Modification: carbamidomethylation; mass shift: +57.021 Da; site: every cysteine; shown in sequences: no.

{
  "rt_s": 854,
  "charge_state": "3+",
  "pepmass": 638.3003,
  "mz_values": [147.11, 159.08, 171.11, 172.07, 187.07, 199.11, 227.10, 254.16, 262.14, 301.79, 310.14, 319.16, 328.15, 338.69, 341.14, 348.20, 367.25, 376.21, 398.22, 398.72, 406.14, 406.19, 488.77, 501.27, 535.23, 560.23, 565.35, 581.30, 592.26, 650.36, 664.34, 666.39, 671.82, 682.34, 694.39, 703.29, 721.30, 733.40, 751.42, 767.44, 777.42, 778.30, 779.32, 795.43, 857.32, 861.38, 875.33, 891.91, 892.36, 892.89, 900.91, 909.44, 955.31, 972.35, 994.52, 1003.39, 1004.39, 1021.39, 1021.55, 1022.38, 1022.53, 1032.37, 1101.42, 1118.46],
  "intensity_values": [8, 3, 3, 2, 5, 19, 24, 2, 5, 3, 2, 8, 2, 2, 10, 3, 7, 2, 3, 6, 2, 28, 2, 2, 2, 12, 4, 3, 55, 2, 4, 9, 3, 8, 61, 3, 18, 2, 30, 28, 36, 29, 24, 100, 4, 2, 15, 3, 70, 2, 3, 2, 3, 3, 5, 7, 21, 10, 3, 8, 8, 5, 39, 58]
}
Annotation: {"147.11": "y1", "159.08": "int GE-CO", "171.11": "int PT-CO", "172.07": "int NG", "187.07": "int GE", "199.11": "int PT", "227.10": "int PE", "254.16": "int PR", "262.14": "y2", "310.14": "int PTE-H2O", "319.16": "y3", "328.15": "int PTE", "338.69": "b6-H2O++", "341.14": "int PEN", "367.25": "b3", "398.22": "b7++", "406.19": "y4", "535.23": "y5", "565.35": "b5", "581.30": "int PRPTE", "592.26": "y6", "666.39": "a6", "694.39": "b6", "703.29": "y7-H2O", "721.30": "y7", "767.44": "a7", "777.42": "b7-H2O", "795.43": "b7", "875.33": "y9-NH3", "892.36": "y9", "1003.39": "y10-H2O", "1021.39": "y10", "1101.42": "y11-NH3", "1118.46": "y11"}
Candidate peptides:
1) LPRPTETPENGEGESGDK (almost certain)
Mods: none; Mass error: -1.0 ppm; Explained intensity: 76%; Cleavages seen: 13 of 17; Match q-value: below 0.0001; Protein match: SWR1-complex protein 3 domain-containing protein (SMACR_07455, A0A8S8ZGD9); Order not fixed by the main ion series: L1-R3, P4-T5, N10-G11

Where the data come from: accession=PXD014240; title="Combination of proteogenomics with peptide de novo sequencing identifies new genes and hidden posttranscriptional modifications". The sample comes from Sordaria macrospora. The sample: strain: R19027 (wild type); genotype: wild type; genome: PRJNA391581; material: mycelium; time: 7 days; medium: BMM liquid medium; method: trypsin digestion, pH 8. Proteolysis was carried out with trypsin.